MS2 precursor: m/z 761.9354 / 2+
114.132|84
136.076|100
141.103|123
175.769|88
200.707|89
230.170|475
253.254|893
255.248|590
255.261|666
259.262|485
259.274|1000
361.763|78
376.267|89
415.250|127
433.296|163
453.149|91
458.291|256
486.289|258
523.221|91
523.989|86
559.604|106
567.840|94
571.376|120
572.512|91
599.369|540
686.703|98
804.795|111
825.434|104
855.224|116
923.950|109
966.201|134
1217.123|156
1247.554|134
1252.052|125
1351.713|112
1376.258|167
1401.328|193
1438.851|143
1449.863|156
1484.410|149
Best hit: (tmt)-GQAIVYNDGK(tmt) - 0.99
Modified residues: a TMT 6/10/11-plex tag on the N-terminus and a TMT 6/10/11-plex tag on K10; Mass error: +0.4 ppm; Organism: Mytilus galloprovincialis; Precursor neutral mass: 1521.856 Da; Order not fixed by the main ion series: G1-Q2, Y6-D8, G9-K10
Matched peaks: 433.30 y2 +GK(tmt) | 825.43 y5 +YND | 415.25 b2 +(tmt)-GQ | 486.29 b3 +A | 599.37 b4 +I | 458.29 a3 | 571.38 a4 | 136.08 Imm-Y | 230.17 whole tag

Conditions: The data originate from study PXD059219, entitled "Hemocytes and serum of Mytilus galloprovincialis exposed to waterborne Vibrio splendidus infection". The origin of the sample is Mytilus galloprovincialis. Sample details: run type: fraction series; material: hemocytes; tmt mix: 5 control and 5 Vibrio splendidus infected pools; fraction: high pH fraction 4. Digested with trypsin. These spectra were measured on LTQ Orbitrap Elite.